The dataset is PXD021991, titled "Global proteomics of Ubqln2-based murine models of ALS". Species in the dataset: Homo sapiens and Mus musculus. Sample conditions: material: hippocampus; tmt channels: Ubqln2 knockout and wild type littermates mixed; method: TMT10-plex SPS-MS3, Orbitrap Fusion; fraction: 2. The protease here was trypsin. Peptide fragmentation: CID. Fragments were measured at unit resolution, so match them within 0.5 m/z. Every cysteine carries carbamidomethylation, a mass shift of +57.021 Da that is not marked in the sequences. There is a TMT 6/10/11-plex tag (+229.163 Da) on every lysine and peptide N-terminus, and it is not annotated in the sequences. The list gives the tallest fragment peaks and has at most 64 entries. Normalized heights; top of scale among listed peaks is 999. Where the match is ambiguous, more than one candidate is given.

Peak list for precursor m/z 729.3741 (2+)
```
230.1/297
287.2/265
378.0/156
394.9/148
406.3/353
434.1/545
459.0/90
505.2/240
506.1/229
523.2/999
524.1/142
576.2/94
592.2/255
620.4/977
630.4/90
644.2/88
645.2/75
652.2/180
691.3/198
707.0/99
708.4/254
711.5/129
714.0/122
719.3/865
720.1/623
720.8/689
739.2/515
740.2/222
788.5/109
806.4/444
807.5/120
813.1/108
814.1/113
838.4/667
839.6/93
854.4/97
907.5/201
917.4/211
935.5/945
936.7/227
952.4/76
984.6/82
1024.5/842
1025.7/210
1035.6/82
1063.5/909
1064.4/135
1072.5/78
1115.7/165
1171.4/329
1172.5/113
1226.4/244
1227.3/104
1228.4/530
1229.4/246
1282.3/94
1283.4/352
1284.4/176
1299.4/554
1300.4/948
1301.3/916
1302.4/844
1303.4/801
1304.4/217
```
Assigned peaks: 287.2 -> b1, 378.0 -> y3-NH3, 394.9 -> y3, 406.3 -> a2, 434.1 -> b2, 505.2 -> y4-H2O, 523.2 -> y4, 524.1 -> y4+i, 592.2 -> a3, 620.4 -> b3, 652.2 -> y5, 691.3 -> a4, 719.3 -> b4, 739.2 -> y6, 740.2 -> y6+i, 788.5 -> b5-H2O, 806.4 -> b5, 807.5 -> b5+i, 838.4 -> y7, 839.6 -> y7+i, 907.5 -> a6, 917.4 -> b6-H2O, 935.5 -> b6, 1024.5 -> y8, 1063.5 -> b7, 1064.4 -> b7+i, 1171.4 -> y9, 1172.5 -> y9+i, 1226.4 -> b8, 1227.3 -> b8+i, 1283.4 -> b9, 1284.4 -> b9+i
Rank 1: GFWVSEQYGR
Confidence in the match: firm
PTMs: only the fixed ones
Calculated monoisotopic mass: 1456.7302 Da
Precursor mass error: +2.4 ppm
Share of listed intensity explained: 57%
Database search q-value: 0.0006
Precursor neutral mass: 1456.734 Da
Stretches of unproven order: none